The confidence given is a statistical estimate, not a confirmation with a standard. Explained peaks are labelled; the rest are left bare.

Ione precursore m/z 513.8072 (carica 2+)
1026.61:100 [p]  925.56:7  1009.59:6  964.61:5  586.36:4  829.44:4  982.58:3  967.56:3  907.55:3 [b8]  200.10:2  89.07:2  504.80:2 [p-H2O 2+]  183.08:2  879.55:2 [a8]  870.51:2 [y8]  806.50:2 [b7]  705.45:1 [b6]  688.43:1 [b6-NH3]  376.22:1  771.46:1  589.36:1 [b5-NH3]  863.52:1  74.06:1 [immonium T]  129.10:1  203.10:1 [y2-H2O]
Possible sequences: {"RPRPVVTTT": "90%"}
Mods: none
Monoisotopic mass: 1025.5982 Da
Error: +1.6 ppm
Matched intensity: 73%
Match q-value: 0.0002

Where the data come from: The specimen is from Homo sapiens. Sample conditions: material: ovarian tumor tissue; clinical group: high-grade serous ovarian carcinoma; extract: MHC class I immunoprecipitated peptides (W6/32). A protease was not used on the sample before the peptides were measured. The spectra were recorded on Q Exactive HF.